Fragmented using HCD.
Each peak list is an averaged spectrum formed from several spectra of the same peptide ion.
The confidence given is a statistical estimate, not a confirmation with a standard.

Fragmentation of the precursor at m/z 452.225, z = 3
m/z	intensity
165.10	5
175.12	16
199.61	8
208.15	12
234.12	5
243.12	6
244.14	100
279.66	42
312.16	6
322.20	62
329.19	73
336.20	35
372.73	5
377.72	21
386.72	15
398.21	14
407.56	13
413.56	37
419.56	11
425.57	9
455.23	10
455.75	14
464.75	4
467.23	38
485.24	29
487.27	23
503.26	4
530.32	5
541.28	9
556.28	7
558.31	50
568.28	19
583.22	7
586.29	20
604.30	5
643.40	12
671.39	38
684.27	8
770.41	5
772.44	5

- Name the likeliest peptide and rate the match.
  #1 (+144.10)-RADALTSS(+79.97)PGR (confidence 98%)

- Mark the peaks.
  165.10 = y3++; 175.12 = y1; 199.61 = y4-H3PO4++; 243.12 = y5-H3PO4++; 244.14 = b3++; 279.66 = b4++; 312.16 = y3-NH3; 329.19 = y3; 336.20 = b5++; 377.72 = b6-H2O++; 386.72 = b6++; 398.21 = y4-H3PO4; 419.56 = p-H3PO4+++; 464.75 = b8-H3PO4++; 485.24 = y5-H3PO4; 487.27 = b3; 530.32 = a4; 541.28 = b4-NH3; 558.31 = b4; 583.22 = y5; 586.29 = y6-H3PO4; 643.40 = a5; 671.39 = b5; 684.27 = y6; 770.41 = y8-H3PO4; 772.44 = b6

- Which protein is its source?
  DNA replication licensing factor MCM2 (Mcm2, P97310), residues 34 to 44.

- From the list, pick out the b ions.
  b3, b4, b5 and b6.

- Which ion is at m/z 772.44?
  That peak, m/z 772.44, is b6: the first 6 residues (RADALT), charge 1+.

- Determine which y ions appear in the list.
  y1, y3, y5 and y6.